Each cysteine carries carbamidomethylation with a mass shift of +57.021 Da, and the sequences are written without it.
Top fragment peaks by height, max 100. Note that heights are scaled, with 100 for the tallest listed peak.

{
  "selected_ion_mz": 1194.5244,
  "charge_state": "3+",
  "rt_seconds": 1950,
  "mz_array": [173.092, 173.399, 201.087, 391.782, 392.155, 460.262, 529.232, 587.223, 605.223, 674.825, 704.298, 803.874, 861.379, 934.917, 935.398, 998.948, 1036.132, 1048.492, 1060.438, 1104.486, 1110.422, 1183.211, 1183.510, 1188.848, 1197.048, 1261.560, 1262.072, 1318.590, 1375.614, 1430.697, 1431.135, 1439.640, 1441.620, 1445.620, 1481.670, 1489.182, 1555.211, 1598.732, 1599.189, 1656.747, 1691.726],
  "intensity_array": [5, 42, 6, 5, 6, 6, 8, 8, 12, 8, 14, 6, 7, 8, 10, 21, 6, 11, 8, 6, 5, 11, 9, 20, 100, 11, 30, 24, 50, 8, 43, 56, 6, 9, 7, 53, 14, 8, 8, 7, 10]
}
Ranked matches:
1) AEADSMVQNNEPAEVQFDEESGEGGTTAIDRER, very likely
Calculated mass: 3580.5496 Da
Mass error: +0.5 ppm
Bond coverage: 14 of 32
Organism: Ferrimicrobium acidiphilum
Interpreted peaks:
173.092: a2
201.087: b2
460.262: y3
605.223: b6
674.825: y13++
704.298: b7
803.874: y15++
861.379: y16++
934.917: y17++
998.948: y18++
1048.492: y19++
1060.438: b10
1104.486: y20-NH3++
1188.848: prec-NH3+++
1197.048: y22++
1261.560: y23++
1262.072: y23++ 13C
1318.590: y24++
1375.614: y25++
1431.135: y26-NH3++
1439.640: y26++
1489.182: y27++

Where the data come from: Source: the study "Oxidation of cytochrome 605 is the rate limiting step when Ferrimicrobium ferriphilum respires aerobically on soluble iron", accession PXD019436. The biological source of the sample is Ferrimicrobium acidiphilum DSM 19497. Conditions of this sample: run type: fraction series; strain: DSM 19497; material: cells; fraction: basic reverse phase fraction 02. Proteins were digested with trypsin. These are HCD spectra acquired on Orbitrap Fusion.